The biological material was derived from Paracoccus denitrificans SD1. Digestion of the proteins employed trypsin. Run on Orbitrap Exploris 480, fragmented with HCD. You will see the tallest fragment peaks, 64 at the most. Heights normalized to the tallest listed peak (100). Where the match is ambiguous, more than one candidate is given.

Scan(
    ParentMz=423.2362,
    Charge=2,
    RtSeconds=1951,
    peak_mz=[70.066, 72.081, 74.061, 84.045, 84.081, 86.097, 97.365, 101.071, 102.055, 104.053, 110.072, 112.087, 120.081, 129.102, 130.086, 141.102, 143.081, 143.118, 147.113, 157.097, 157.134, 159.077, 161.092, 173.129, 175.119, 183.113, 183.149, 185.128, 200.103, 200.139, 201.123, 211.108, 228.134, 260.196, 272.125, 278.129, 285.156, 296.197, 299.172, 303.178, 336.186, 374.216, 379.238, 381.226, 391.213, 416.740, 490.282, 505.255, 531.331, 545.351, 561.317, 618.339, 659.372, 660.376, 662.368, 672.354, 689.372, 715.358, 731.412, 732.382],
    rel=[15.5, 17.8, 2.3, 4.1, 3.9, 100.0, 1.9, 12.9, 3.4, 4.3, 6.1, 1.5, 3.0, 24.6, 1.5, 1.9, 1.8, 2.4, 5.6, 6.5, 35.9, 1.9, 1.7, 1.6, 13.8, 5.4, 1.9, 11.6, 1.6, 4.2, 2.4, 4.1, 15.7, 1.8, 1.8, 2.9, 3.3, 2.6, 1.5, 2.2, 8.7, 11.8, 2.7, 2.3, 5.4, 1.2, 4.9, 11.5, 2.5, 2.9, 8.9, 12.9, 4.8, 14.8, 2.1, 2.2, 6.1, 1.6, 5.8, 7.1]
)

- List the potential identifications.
  LNLMAQR (firm, 99%)

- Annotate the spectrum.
  175.119 y1+, 303.178 y2+, 374.216 y3+, 505.255 y4+, 618.339 y5+, 732.382 y6+, 228.134 b2+, 715.358 y6-NH3+, 211.108 b2-NH3+, 200.139 a2+, 200.103 AQ internal, 84.045 imm. Q-NH3, 86.097 imm. L/I, 101.071 imm. Q, 104.053 imm. M, 112.087 imm. R-NH3

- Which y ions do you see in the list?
  y1, y2, y3, y4, y5 and y6.